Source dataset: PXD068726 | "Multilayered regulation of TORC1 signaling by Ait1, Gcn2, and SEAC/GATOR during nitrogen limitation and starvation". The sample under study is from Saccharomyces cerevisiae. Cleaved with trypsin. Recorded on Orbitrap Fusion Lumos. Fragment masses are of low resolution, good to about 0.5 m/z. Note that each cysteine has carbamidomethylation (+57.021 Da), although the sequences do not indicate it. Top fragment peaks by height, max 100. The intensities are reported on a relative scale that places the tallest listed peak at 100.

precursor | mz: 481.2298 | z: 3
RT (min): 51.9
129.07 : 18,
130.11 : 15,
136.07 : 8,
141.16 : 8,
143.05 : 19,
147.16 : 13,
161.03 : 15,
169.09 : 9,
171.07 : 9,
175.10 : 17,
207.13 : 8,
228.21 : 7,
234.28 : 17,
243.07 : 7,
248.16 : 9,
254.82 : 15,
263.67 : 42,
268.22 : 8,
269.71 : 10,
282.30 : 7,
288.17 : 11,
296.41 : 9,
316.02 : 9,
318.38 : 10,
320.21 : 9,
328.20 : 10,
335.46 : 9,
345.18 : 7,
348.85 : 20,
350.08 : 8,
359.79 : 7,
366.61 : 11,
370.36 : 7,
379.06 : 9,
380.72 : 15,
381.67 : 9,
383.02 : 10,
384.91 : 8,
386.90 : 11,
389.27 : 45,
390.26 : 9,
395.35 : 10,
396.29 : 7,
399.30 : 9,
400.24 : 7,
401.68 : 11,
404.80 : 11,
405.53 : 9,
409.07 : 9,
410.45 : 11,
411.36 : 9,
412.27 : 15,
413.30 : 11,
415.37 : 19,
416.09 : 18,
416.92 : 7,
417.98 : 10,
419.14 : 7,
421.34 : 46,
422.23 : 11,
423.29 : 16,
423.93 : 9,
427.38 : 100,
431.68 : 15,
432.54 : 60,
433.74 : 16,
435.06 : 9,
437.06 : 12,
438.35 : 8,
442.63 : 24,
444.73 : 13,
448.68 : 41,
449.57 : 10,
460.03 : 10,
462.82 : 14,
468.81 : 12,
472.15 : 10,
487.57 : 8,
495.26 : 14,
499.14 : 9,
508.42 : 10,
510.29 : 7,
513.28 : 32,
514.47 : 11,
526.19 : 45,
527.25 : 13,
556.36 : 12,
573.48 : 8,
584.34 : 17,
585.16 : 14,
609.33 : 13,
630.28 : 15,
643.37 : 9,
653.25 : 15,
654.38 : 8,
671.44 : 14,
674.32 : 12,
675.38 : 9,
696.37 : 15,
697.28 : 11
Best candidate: RVS(ph)STASM(ox)HTLR (45%) / RVSS(ph)TASM(ox)HTLR (25%) / RVSST(ph)ASM(ox)HTLR (20%)
Protein: Serine/threonine-protein kinase TDA1 (TDA1, Q03533)
Precursor neutral mass: 1440.668 Da
Peaks accounted for (top candidate): y1 at 175.10 | a2 at 228.21 | y4^2+ at 263.67 | y2 at 288.17 | y6^2+ at 380.72 | y3 at 389.27 | y3 13C at 390.26 | b4-98 at 412.27 | p-98^3+ at 448.68 | b5-98 at 513.28 | b5-98 13C at 514.47 | y4 at 526.19 | y11^2+ at 643.37